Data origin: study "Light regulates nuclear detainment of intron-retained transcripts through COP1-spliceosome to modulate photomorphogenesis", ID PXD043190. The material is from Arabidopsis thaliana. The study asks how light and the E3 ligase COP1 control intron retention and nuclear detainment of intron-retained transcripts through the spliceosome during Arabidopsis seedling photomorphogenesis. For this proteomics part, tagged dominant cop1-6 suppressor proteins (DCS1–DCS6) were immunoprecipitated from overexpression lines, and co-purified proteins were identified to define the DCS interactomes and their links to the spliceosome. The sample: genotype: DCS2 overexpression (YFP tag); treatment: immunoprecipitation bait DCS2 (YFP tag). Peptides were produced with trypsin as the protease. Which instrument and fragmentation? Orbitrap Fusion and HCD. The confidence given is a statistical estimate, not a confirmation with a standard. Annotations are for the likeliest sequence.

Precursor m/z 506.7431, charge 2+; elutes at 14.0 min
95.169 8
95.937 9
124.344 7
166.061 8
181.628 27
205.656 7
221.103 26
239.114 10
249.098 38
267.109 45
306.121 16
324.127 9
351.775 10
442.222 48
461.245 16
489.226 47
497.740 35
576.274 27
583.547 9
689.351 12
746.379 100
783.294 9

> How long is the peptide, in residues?
Length: 9 residues.

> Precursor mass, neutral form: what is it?
(m/z − 1.00728) × 2 = 1011.472 Da.

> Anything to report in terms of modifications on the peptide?
No, none to report.

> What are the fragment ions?
| m/z | ion |
|---|---|
| 461.245 | y4 |
| 576.274 | y5 +D |
| 689.351 | y6 +I |
| 746.379 | y7 +G |
| 442.222 | y8^2 +H |
| 267.109 | b2 +EH |
| 324.127 | b3 +G |
| 249.098 | b2-H2O |
| 306.121 | b3-H2O |
| 239.114 | a2 |
| 497.740 | precursor-H2O^2 |

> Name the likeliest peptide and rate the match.
EHGIDQTGR
How sure: 99%
Other contenders: none in contention

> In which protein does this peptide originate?
Tubulin beta-7 chain (TUBB7, P29515), residues 27 to 35.

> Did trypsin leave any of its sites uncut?
None present.

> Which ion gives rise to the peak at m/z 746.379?
m/z 746.379 represents y7, namely the last 7 residues (GIDQTGR), charge 1+.

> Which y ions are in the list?
y4, y5, y6, y7 and y8.